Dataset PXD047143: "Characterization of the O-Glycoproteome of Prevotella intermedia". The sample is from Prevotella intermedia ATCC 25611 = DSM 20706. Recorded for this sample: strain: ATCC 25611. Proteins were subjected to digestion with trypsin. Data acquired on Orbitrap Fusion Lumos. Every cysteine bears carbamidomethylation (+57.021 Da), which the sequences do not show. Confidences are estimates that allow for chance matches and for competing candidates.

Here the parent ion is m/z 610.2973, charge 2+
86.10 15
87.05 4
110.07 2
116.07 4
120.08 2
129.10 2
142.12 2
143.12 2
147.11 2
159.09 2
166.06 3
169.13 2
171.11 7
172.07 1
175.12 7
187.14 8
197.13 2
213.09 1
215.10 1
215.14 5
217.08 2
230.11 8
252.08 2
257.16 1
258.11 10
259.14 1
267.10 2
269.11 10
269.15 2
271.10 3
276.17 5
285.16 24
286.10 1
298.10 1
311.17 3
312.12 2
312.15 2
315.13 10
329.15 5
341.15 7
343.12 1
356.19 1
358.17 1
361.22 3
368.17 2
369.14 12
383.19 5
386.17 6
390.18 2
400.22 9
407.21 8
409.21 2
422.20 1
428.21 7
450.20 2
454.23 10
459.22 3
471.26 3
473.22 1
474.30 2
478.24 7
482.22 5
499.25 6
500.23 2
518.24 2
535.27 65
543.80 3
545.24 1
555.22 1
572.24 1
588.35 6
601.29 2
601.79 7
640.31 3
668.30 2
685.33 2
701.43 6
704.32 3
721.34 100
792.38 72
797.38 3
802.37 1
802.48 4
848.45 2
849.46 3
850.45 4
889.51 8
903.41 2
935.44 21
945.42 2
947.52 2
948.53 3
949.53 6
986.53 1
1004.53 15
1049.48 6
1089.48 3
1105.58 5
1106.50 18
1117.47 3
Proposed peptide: LGNE(me)AWGAMTR
Estimated confidence: 90%
Monoisotopic mass: 1218.5815 Da
Bond coverage: 10 of 10
Annotated peaks: 86.10 immonium L/I; 87.05 immonium N; 143.12 a2; 159.09 immonium W; 171.11 b2; 172.07 internal-GN; 175.12 y1; 215.10 internal-E(me)A; 230.11 internal-NE(me)-CO; 257.16 a3; 258.11 internal-NE(me); 259.14 y2-NH3; 276.17 y2; 285.16 b3; 315.13 internal-GNE(me); 329.15 internal-NE(me)A; 386.17 internal-GNE(me)A; 390.18 y3-NH3; 400.22 a4; 407.21 y3; 428.21 b4; 459.22 y8-H2O²⁺; 471.26 a5; 478.24 y4; 482.22 b5-NH3; 499.25 b5; 518.24 y5-NH3; 535.27 y5; 545.24 y10-NH3²⁺; 601.29 parent-H2O²⁺; 601.79 parent-NH3²⁺; 668.30 b6-NH3; 685.33 b6; 704.32 y6-NH3; 721.34 y6; 792.38 y7; 935.44 y8; 1049.48 y9; 1089.48 y10-NH3; 1106.50 y10